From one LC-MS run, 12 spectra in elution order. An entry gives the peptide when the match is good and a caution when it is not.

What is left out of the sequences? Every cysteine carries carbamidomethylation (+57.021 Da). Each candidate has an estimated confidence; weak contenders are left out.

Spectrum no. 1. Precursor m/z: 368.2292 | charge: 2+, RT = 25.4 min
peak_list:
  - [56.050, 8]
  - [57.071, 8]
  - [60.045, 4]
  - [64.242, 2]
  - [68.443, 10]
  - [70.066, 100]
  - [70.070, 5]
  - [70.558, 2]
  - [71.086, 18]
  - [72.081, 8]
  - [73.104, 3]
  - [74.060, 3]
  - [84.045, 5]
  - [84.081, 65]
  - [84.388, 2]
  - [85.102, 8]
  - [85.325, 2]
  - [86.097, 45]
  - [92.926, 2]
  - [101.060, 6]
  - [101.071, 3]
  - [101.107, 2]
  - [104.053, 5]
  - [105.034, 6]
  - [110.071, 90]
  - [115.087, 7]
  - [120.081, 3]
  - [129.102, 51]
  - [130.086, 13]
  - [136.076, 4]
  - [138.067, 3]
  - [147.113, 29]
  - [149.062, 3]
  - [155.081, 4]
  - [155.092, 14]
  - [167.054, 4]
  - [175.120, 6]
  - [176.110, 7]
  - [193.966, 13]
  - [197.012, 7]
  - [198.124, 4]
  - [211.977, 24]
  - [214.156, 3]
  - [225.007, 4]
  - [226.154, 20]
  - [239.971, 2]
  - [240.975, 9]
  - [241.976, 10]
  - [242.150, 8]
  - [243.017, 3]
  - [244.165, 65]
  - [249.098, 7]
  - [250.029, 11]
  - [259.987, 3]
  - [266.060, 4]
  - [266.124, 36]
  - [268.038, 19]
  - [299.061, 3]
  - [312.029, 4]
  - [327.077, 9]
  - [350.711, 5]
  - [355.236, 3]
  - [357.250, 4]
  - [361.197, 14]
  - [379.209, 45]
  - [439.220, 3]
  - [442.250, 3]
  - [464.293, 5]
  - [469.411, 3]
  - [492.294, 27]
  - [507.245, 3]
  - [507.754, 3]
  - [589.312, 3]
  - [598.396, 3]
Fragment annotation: no ion series assigned
Likeliest peptide: no reliable match

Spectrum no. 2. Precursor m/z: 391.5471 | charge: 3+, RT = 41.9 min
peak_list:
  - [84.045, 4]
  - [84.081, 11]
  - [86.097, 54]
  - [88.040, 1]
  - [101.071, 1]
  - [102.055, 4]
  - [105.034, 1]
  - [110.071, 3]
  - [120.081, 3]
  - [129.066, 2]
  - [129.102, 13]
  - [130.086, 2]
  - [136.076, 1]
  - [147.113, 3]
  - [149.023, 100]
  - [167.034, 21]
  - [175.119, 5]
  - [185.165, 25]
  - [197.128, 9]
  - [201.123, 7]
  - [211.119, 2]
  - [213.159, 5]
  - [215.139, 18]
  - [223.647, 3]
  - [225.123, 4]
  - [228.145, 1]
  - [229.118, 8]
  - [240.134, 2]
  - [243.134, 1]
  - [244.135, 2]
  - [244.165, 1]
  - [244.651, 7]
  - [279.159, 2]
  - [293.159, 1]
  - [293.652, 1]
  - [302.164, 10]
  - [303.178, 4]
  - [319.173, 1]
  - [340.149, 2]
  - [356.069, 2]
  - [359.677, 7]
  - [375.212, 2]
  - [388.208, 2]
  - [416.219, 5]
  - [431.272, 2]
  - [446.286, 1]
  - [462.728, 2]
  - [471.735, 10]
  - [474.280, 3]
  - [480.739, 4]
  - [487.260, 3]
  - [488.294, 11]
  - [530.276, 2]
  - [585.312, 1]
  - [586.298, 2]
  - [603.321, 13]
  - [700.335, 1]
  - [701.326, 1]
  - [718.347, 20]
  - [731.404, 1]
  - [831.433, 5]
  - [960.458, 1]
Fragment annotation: y1 at 175.119 | y5 at 718.347 | y5²⁺ at 359.677 | y6 at 831.433 | y6²⁺ at 416.219 | y7²⁺ at 480.739 | b2 at 213.159 | y5-H2O at 700.335 | y5-NH3 at 701.326 | y7-H2O²⁺ at 471.735 | a2 at 185.165 | Imm-E-H2O at 84.045 | Imm-L/I at 86.097 | Imm-E at 102.055
Likeliest peptide: VLELEERER - fair

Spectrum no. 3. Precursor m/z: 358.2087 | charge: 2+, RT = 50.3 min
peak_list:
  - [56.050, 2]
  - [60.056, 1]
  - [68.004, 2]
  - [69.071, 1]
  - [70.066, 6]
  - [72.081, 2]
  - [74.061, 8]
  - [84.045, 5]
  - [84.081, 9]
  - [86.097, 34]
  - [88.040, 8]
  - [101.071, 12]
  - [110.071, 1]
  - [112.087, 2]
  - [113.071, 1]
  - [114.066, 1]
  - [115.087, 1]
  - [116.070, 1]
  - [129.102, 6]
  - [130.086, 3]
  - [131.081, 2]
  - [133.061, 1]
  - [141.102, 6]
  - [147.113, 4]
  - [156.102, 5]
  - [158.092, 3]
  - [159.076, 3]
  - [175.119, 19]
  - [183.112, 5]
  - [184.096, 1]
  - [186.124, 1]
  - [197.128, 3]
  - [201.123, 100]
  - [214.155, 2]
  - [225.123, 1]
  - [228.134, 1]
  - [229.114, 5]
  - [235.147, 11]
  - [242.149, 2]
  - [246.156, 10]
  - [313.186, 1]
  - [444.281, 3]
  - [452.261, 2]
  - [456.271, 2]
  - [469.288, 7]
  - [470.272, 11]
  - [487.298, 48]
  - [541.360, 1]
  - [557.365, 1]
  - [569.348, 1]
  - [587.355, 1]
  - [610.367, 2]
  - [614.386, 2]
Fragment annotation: no ion series assigned
Likeliest peptide: not identified

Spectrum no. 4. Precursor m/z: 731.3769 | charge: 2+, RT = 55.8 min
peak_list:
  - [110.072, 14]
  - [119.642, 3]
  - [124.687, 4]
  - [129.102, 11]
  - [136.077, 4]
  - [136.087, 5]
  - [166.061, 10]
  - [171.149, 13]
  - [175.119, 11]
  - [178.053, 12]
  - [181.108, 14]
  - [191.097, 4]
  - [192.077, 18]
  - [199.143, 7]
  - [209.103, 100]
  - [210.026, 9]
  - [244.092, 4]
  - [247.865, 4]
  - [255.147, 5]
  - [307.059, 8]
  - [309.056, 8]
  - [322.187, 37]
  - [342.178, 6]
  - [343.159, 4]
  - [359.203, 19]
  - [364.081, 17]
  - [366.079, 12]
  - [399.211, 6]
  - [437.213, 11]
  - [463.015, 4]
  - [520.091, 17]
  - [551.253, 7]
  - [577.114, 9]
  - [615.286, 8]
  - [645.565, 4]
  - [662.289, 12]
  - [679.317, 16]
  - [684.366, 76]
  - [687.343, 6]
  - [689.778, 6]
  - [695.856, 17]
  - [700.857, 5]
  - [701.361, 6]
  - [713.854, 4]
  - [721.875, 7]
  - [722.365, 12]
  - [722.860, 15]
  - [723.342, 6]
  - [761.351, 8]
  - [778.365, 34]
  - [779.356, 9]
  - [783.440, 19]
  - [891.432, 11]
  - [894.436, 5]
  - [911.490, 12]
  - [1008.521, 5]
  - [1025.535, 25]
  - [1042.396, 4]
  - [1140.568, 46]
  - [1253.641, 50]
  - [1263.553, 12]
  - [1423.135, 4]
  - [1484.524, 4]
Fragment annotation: no ion series assigned
Likeliest peptide: unknown

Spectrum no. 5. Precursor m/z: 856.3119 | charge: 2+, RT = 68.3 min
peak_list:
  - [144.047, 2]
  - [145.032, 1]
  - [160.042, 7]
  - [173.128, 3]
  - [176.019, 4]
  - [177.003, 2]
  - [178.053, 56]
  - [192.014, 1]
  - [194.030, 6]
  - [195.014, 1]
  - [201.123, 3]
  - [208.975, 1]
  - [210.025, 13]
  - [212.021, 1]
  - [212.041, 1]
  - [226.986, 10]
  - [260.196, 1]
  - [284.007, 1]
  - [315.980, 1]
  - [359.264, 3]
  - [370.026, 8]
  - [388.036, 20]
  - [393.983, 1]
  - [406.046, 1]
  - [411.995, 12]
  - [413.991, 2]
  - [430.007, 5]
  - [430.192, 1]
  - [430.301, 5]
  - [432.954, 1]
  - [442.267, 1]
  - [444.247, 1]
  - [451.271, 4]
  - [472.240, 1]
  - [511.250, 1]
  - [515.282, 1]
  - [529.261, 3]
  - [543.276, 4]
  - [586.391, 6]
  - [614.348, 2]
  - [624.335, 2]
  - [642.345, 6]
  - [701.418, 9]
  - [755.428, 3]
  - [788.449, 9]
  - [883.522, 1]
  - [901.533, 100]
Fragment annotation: no ion series assigned
Likeliest peptide: no confident match

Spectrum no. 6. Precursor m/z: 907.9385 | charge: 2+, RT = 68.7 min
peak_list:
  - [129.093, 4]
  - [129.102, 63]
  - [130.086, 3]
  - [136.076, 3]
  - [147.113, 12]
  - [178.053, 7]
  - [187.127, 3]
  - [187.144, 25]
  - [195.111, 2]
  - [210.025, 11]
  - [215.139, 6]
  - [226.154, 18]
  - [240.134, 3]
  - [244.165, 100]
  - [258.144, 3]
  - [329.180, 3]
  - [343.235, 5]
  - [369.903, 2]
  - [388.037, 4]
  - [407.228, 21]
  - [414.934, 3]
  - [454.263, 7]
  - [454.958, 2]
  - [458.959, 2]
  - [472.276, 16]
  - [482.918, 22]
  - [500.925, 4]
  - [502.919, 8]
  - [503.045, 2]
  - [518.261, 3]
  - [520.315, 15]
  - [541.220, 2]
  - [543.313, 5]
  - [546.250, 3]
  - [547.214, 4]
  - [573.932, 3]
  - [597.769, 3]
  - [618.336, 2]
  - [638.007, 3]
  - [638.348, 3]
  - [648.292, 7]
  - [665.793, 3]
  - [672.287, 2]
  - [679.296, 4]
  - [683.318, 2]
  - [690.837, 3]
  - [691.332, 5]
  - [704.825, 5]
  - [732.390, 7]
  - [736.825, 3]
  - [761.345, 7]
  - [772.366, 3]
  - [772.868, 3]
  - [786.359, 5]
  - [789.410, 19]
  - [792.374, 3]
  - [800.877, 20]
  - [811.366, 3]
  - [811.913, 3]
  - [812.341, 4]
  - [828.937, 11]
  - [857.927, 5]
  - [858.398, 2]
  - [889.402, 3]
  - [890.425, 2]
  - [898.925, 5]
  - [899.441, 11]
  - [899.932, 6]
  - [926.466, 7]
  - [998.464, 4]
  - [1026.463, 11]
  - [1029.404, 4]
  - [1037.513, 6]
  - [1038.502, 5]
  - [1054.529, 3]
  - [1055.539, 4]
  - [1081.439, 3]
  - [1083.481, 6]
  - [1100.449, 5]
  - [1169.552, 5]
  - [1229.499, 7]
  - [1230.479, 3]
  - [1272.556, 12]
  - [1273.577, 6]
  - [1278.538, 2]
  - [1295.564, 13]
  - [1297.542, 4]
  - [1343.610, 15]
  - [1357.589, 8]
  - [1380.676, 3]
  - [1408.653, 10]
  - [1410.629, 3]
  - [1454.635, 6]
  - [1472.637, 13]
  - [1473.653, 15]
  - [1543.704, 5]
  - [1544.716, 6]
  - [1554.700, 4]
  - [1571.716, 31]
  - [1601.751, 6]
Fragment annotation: y1 at 147.113 | y2 at 244.165 | y3 at 343.235 | b2 at 258.144 | b11 at 1472.637 | b11²⁺ at 736.825 | b12 at 1571.716 | b12²⁺ at 786.359 | y1-H2O at 129.102 | y1-NH3 at 130.086 | y2-H2O at 226.154 | b2-H2O at 240.134 | b10-NH3²⁺ at 648.292 | b11-H2O at 1454.635 | b12-NH3 at 1554.700 | parent-H2O²⁺ at 898.925 | b11 iso1 at 1473.653
Likeliest peptide: KEKCGEK(ac)HICCVPK - speculative; else KEK(ac)CGEKHICCVPK - speculative
These differ only in where the modification sits.

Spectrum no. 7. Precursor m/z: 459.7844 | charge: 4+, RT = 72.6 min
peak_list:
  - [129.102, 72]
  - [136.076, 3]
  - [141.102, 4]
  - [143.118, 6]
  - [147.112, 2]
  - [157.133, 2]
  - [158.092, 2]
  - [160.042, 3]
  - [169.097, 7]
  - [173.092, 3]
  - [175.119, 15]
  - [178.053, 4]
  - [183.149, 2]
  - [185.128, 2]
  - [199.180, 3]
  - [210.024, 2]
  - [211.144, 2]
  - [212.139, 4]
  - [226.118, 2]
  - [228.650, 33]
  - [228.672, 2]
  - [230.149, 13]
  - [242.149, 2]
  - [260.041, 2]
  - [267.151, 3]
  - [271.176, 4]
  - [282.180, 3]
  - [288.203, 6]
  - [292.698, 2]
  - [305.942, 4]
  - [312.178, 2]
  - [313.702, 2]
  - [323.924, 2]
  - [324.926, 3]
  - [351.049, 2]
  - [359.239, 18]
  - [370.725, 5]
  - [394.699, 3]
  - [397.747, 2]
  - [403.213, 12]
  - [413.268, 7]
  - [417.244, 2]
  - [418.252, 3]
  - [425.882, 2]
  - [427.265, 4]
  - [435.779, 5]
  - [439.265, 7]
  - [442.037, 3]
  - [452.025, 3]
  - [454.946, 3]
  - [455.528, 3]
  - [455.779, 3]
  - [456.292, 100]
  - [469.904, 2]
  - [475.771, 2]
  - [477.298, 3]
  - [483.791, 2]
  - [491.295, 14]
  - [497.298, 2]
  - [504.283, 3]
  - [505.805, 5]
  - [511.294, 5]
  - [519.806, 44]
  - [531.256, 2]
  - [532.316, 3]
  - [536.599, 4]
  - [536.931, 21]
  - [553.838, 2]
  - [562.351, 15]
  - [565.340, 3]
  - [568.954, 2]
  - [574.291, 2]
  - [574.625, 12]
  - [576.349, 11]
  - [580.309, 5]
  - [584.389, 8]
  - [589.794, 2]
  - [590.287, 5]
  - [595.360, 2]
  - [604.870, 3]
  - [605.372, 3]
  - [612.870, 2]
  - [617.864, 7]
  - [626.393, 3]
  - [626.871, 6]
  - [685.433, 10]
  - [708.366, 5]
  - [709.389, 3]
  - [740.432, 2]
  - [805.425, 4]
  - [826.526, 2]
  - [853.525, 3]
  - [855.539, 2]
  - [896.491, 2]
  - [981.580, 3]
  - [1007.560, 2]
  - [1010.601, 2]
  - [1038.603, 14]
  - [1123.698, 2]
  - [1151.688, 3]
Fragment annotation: no ion series assigned
Likeliest peptide: none found

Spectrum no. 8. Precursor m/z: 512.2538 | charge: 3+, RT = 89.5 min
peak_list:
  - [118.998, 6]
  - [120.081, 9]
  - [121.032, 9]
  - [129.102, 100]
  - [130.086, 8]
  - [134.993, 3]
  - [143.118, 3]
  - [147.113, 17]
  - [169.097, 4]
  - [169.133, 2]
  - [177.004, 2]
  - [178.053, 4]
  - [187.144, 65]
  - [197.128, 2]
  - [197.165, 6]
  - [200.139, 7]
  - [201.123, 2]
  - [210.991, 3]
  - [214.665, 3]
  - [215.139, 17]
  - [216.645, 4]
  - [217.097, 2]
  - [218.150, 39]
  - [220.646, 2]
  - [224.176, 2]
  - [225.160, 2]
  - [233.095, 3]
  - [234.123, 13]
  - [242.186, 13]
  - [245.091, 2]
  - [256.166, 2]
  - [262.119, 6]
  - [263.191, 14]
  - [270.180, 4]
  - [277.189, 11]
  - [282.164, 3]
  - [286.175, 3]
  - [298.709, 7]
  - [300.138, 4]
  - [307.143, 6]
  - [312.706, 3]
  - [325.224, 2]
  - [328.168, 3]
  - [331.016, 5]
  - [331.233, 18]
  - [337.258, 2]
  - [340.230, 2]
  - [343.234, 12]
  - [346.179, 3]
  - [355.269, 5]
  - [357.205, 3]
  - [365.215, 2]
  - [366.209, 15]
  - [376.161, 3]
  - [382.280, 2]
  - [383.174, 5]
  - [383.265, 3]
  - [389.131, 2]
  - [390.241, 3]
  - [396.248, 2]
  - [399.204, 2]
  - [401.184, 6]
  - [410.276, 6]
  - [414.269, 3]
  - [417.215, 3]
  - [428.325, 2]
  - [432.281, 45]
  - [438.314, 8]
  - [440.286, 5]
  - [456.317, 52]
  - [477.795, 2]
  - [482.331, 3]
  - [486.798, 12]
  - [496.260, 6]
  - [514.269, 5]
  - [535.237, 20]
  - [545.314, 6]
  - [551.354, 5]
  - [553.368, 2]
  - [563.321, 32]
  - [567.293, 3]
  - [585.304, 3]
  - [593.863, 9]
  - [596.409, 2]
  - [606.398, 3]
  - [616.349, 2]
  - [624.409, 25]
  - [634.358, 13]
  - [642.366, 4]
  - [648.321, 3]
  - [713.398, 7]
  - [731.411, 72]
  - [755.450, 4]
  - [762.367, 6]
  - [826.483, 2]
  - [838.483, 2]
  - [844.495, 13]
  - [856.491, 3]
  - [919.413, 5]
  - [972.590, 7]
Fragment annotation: no ion series assigned
Likeliest peptide: none found

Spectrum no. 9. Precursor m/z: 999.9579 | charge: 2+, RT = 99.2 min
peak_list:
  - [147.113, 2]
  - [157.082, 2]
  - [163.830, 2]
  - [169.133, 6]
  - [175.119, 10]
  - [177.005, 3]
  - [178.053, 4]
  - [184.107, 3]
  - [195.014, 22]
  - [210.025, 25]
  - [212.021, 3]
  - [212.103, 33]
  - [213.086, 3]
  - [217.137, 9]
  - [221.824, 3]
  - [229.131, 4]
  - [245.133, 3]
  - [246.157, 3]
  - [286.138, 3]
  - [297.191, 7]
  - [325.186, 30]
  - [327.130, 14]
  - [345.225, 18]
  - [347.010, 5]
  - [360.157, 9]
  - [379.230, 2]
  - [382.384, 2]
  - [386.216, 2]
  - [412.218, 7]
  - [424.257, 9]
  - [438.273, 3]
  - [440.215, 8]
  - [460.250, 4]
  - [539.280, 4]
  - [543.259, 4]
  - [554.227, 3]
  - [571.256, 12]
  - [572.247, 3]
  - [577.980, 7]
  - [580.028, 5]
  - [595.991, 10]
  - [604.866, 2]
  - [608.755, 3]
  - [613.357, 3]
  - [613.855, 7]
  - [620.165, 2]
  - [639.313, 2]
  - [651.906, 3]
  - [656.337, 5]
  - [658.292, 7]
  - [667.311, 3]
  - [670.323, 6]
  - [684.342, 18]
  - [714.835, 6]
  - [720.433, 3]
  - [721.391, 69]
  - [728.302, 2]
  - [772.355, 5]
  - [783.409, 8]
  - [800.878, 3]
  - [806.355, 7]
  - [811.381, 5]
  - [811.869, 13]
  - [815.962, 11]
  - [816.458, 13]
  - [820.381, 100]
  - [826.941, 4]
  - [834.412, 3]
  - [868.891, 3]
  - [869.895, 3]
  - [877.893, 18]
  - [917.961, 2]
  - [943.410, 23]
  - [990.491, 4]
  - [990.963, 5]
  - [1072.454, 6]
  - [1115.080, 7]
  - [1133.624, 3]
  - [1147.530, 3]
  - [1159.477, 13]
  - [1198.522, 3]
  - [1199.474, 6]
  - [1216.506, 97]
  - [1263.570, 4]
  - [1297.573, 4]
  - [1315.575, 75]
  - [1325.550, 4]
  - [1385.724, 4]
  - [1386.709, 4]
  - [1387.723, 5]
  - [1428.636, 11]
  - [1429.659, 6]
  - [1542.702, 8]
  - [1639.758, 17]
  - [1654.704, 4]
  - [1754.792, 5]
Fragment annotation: no ion series assigned
Likeliest peptide: no confident match

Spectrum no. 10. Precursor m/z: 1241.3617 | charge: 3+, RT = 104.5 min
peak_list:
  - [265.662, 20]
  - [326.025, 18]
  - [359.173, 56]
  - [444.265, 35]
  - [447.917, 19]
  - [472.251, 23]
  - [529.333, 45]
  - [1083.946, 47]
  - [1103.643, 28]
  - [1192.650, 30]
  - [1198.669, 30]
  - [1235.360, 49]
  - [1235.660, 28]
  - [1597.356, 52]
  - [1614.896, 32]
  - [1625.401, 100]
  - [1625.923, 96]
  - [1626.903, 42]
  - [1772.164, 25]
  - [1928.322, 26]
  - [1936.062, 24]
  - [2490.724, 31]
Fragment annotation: no ion series assigned
Likeliest peptide: no confident match

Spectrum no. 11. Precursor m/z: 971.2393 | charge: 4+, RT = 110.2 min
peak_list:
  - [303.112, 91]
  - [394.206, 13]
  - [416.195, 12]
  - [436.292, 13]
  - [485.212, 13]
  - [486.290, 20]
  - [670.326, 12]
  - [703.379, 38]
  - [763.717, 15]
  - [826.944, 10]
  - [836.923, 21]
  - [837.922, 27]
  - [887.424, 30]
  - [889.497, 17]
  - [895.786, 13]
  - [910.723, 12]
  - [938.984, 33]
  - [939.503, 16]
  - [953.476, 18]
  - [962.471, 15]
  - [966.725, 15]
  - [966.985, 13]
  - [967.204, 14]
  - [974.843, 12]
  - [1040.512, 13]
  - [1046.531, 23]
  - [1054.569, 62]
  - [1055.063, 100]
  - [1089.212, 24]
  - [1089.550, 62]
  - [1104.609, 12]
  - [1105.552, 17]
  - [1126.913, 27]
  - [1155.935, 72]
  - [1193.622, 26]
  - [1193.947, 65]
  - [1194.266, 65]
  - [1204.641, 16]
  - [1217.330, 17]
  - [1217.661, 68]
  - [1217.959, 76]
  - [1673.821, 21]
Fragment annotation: no ion series assigned
Likeliest peptide: unidentified

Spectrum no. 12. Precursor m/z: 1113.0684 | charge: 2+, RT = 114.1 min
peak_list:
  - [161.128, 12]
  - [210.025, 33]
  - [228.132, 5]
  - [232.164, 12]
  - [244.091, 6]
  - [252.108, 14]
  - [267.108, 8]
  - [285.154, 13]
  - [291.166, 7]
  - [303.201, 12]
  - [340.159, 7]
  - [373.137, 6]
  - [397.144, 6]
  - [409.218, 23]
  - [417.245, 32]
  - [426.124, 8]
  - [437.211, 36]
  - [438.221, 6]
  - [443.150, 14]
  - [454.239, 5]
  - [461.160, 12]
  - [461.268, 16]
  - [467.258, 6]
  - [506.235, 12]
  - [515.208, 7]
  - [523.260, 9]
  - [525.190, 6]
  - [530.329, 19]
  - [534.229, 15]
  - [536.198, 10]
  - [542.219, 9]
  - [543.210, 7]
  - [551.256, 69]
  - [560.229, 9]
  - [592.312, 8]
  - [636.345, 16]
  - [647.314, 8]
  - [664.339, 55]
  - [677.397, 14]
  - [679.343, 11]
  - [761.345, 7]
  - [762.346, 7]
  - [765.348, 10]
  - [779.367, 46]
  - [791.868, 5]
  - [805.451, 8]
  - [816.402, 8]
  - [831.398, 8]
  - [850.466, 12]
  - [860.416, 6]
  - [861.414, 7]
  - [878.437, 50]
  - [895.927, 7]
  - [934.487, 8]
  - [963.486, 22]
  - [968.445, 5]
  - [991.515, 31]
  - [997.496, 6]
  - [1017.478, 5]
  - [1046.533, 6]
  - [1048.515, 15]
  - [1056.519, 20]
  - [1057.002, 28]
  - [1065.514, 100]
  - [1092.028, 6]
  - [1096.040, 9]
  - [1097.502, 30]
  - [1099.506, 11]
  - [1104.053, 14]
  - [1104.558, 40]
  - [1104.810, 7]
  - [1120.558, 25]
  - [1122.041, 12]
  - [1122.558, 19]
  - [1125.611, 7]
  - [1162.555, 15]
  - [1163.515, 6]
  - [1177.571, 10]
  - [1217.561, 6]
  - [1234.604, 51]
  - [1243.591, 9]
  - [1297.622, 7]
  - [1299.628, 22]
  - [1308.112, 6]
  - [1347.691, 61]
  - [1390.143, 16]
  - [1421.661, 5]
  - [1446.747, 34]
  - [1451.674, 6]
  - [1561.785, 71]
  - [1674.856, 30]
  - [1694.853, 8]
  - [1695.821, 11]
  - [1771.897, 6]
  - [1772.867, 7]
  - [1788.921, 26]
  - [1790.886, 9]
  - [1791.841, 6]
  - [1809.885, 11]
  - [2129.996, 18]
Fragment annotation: no ion series assigned
Likeliest peptide: no reliable match

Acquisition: The study's record names Homo sapiens and Mus musculus. Proteins were digested with trypsin. Spectra from Q Exactive.